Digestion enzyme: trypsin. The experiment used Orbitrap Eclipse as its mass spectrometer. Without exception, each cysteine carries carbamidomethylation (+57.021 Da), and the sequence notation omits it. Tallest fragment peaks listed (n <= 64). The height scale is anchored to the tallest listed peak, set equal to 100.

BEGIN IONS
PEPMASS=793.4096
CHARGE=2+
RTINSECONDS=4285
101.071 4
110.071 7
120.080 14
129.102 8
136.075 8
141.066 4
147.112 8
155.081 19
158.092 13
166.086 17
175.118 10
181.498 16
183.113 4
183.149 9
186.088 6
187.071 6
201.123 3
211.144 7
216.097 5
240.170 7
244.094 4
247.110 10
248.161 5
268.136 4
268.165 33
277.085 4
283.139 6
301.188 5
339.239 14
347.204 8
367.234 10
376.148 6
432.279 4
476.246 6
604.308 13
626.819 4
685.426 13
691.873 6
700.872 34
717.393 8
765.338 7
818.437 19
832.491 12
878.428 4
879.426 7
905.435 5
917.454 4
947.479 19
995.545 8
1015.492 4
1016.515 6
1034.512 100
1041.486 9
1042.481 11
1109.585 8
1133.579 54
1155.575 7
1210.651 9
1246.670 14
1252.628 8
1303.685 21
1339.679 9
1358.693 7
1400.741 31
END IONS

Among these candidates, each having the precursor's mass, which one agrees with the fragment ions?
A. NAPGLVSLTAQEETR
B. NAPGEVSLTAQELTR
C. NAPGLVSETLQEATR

C

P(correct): 99%
Marked peaks: 175.118 y1; 347.204 y3; 476.246 y4; 604.308 y5; 717.393 y6; 818.437 y7; 947.479 y8; 1034.512 y9; 1133.579 y10; 1246.670 y11; 1303.685 y12; 1400.741 y13; 700.872 y13^2+; 186.088 b2; 283.139 b3; 691.873 y13-H2O^2+; 158.092 a2; 155.081 int(PG); 268.165 int(PGL); 367.234 int(PGLV); 101.071 Imm-Q